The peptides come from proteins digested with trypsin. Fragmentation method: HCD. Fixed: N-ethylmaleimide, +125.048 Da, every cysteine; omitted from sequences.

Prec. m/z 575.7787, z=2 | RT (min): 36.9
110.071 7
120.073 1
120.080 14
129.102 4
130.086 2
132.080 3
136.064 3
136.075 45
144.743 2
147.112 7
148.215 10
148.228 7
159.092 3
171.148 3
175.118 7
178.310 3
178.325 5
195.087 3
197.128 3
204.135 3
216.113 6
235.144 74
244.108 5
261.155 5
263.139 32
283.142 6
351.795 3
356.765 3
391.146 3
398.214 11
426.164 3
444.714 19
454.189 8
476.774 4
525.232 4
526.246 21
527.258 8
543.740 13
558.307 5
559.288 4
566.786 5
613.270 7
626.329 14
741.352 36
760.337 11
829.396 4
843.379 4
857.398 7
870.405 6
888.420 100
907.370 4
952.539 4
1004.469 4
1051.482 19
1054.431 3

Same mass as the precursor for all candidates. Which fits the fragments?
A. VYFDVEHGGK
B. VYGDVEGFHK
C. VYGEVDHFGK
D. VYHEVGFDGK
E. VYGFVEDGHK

A, which is VYFDVEHGGK. Matches among the b and y ions: 13 for A, 6 for B, 7 for C, 7 for D and 6 for E.

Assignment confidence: 0.99
Assignments: {"imm. H": 110.071, "imm. F": 120.080, "y1-H2O+": 129.102, "y1-NH3+": 130.086, "imm. Y": 136.075, "y1+": 147.112, "internal-HG": 195.087, "y2+": 204.135, "a2+": 235.144, "y3+": 261.155, "b2+": 263.139, "y4+": 398.214, "internal-YFD": 426.164, "y8++": 444.714, "b4+": 525.232, "y9++": 526.246, "y5+": 527.258, "y6+": 626.329, "y7+": 741.352, "y8-H2O+": 870.405, "y8+": 888.420, "y9+": 1051.482}